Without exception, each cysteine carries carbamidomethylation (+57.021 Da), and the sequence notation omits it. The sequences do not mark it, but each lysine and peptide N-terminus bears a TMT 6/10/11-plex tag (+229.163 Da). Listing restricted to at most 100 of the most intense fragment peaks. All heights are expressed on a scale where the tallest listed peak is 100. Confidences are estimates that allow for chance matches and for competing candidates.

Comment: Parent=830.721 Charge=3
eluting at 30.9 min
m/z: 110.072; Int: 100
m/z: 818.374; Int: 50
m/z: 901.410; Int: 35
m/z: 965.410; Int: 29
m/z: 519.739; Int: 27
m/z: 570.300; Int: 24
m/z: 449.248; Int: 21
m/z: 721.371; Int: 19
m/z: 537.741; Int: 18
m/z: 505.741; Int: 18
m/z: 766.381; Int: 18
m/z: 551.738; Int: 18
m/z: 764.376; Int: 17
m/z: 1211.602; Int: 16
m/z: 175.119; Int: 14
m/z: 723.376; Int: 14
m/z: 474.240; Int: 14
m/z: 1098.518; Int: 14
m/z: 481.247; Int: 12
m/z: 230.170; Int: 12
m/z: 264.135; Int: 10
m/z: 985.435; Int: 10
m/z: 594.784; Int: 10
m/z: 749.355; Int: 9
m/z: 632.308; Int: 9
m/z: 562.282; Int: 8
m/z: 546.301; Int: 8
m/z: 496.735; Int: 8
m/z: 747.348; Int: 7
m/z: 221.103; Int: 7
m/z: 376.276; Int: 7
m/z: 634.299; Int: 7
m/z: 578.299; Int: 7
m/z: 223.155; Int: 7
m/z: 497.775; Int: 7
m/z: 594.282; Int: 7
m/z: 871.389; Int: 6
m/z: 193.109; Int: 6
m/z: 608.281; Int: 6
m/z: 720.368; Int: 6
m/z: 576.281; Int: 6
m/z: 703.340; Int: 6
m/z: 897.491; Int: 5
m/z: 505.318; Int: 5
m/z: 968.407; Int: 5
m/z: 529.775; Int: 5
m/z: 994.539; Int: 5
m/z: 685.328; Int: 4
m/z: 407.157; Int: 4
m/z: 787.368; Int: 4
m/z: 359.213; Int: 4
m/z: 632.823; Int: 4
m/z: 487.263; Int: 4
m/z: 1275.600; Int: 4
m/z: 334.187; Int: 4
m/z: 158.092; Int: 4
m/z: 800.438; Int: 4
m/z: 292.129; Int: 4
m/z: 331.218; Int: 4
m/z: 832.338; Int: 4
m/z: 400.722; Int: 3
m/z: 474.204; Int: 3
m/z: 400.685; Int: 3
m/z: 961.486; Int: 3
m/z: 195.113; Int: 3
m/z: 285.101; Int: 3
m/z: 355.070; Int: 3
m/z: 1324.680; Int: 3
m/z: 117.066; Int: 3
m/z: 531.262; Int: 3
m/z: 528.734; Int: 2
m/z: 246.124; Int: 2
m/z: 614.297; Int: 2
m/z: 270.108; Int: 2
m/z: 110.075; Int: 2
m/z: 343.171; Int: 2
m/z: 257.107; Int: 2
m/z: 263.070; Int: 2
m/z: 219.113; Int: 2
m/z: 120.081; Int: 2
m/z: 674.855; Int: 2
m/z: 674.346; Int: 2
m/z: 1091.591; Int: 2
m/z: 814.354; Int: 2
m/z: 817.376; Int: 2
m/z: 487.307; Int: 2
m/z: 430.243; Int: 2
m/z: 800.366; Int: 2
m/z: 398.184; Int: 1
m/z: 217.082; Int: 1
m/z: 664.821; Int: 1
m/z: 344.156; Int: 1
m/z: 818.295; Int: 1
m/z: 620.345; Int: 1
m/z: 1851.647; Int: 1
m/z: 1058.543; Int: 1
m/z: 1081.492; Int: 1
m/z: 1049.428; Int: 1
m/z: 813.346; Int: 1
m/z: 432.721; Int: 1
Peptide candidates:
#1 EDGTADM(ox)HIIINGEDM(ox)GPSAR	99%
Mods: oxidation on M7 and oxidation on M16
Molecular formula: C98[13C]4H165N28[15N]O39S2
Calculated mass: 2489.1365 Da
Matched intensity: 53%
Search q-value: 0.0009
Protein: Neuralized-like protein 2 (Neurl2, Q9D0S4)
Residues: 198-218
Peak assignments:
* 110.072 = H immonium
* 158.092 = y1-NH3
* 175.119 = y1
* 230.170 = intact tag
* 331.218 = a1
* 359.213 = b1
* 398.184 = int M(ox)HI
* 430.243 = y4
* 474.240 = b2
* 487.263 = y5
* 531.262 = b3
* 551.738 = b8++
* 570.300 = y6-CH4SO
* 608.281 = b9++
* 614.297 = b4-H2O
* 632.308 = b4
* 634.299 = y6
* 664.821 = b10++
* 685.328 = y7-CH4SO
* 703.340 = b5
* 721.371 = b11++
* 800.366 = b6-H2O
* 818.374 = b6
* 871.389 = y9-CH4SO
* 901.410 = b7-CH4SO
* 965.410 = b7
* 985.435 = y10-CH4SO
* 1049.428 = y10
* 1098.518 = y11-CH4SO
* 1211.602 = y12-CH4SO
* 1275.600 = y12
* 1324.680 = y13-CH4SO

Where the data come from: The sample was prepared from Mus musculus. The sample: strain: C57BL/6 background; material: tibialis anterior muscle; health: mixed: healthy and Duchenne muscular dystrophy models; time: 80 weeks of age; multiplexed genotypes: wild type, mdx, mdx52 (3 mice each); fraction: IEF fraction 12. The proteins were cleaved with trypsin. Instrument: Q Exactive; fragmentation: HCD.